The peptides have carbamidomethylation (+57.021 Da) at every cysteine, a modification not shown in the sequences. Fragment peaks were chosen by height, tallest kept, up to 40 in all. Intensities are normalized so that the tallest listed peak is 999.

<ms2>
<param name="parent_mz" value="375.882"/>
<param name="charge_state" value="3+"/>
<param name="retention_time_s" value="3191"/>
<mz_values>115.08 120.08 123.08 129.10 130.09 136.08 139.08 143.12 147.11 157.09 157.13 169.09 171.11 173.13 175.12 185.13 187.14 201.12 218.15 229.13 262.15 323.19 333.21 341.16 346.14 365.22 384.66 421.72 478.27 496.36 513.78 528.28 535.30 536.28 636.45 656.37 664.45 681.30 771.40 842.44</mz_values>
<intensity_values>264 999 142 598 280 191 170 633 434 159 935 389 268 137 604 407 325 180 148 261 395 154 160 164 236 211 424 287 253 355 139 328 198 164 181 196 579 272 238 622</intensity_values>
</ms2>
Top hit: VALADKYFAK
Chance of being right: 99%
Molecular formula: C54H84N12O14 | Calculated mass: 1124.6230 Da | Explained intensity: 56% | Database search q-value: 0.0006 | Observed mass: 1124.624 Da | Stretches of unproven order: none
Peak annotations: imm. F = 120.08, y1-H2O = 129.10, y1-NH3 = 130.09, imm. Y = 136.08, a2 = 143.12, y1 = 147.11, int. AL-CO = 157.13, b2 = 171.11, int. AL = 185.13, y2-NH3 = 201.12, y2 = 218.15, y3 = 365.22, y7++ = 421.72, y8++ = 478.27, y9++ = 513.78, y4 = 528.28, y5 = 656.37, y6 = 771.40, y7 = 842.44

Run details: The proteins underwent trypsin digestion. Data were collected on Q Exactive HF.